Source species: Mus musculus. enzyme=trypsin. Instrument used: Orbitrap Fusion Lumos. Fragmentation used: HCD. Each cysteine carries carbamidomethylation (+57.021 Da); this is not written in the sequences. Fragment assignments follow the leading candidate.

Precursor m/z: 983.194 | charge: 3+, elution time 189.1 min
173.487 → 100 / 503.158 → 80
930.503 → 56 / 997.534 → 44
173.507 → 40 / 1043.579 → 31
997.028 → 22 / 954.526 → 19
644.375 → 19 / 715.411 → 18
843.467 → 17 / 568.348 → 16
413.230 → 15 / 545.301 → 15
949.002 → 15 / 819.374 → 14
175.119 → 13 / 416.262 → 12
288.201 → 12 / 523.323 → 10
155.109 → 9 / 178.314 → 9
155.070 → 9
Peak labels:
175.119  y(1)
288.201  y(2)
413.230  y(7)-H2O²⁺
416.262  y(3)
545.301  y(4)
568.348  b(5)
644.375  y(5)
715.411  y(6)
843.467  y(7)
930.503  y(8)
949.002  y(17)²⁺
954.526  b(9)
997.534  y(18)²⁺
1043.579  y(9)
What it could be:
1. LLNQVLGSEPPPVCAESLLSQAVEQLR, 0.90
PTMs: only the fixed ones
Theoretical neutral mass: 2946.5485 Da
Bonds covered: 12 of 26
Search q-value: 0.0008
Protein: Pleckstrin homology domain-containing family O member 2 (Plekho2, Q8K124)